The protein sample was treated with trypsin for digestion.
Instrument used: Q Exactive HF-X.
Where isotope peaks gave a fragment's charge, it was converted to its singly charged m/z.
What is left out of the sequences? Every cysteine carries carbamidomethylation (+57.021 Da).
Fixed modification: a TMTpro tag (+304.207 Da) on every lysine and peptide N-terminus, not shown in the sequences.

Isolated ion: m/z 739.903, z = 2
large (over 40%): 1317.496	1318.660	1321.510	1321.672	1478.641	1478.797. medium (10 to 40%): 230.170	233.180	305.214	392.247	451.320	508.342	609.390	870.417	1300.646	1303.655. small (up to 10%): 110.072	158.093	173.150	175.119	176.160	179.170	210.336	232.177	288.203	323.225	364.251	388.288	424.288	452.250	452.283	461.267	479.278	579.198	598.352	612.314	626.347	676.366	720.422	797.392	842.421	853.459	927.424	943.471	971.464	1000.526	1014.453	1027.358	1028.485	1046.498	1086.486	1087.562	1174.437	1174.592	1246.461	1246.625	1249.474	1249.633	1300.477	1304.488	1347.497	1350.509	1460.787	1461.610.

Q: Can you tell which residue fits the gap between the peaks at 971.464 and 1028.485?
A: It works out to 57.021, which fits glycine (G) (residue mass 57.021).

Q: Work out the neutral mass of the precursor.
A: The m/z less the proton mass (1.00728), all multiplied by 2, is 1477.791 Da.

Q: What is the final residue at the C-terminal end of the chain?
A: It is lysine (K).

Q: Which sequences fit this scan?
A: SSFDETGK, secure

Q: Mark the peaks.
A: y1 +K = 451.32; y2 +G = 508.34; y3 +T = 609.39; y5 +DE = 853.46; y6 +F = 1000.53; y7 +S = 1087.56; b1 +S = 392.25; b2 +S = 479.28; b3 +F = 626.35; b5 +DE = 870.42; b6 +T = 971.46; b7 +G = 1028.49; y4-H2O = 720.42; b2-H2O = 461.27; a1 = 364.25; a3 = 598.35; a5 = 842.42; a6 = 943.47; precursor = 1478.80; tag ion = 305.21

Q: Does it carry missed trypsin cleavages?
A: None were missed.